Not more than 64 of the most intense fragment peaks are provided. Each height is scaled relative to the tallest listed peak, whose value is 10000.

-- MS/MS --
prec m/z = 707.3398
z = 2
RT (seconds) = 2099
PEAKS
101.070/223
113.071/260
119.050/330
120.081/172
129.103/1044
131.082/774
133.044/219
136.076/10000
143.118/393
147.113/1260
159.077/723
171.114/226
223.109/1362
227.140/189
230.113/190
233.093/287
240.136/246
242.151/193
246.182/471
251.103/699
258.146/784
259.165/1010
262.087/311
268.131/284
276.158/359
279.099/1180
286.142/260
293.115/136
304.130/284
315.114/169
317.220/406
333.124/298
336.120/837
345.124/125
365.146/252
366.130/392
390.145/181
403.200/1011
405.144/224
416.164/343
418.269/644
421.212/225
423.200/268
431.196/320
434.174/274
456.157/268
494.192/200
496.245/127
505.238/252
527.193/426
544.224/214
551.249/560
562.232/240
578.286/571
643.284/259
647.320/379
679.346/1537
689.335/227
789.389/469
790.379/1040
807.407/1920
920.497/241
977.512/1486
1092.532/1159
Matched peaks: y1 at 147.113, y2 at 246.182, y3 at 317.220, y4 at 418.269, y6 at 679.346, y7 at 807.407, y8 at 920.497, y9 at 977.512, y10 at 1092.532, b2 at 159.077, b5 at 494.192, y1-H2O at 129.103, y7-H2O at 789.389, y7-NH3 at 790.379, b3-H2O at 304.130, a2 at 131.082, internal GI-CO at 143.118, internal GI at 171.114, internal SY-CO at 223.109, internal QT at 230.113, internal SY-H2O at 233.093, internal IQ at 242.151, internal SY at 251.103, internal TC[+57.0215] at 262.087, internal YN[+0.9840] at 279.099, internal N[+0.9840]GI at 286.142, internal C[+57.0215]TA-H2O at 315.114, internal C[+57.0215]TA at 333.124, internal YN[+0.9840]G at 336.120, internal SYN[+0.9840] at 366.130, internal QTC[+57.0215] at 390.145, internal TC[+57.0215]TA at 434.174, immonium C(cam) at 133.044, immonium Y at 136.076
Candidate peptides:
1. ASYN[+0.9840]GIQTC[+57.0215]TAVK - very strong
Mods: deamidation on N4 and carbamidomethylation on C9 | Formula: C59H96N16O22S | Precursor error: +3.2 ppm | Share of listed intensity explained: 75% | Bond coverage: 10 of 12 | Residues whose order the peaks leave open: A1-S2, T8-C9

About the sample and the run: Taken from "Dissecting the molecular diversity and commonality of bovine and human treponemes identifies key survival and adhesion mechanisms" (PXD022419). The proteins were cleaved with trypsin. The spectra were recorded on Q Exactive.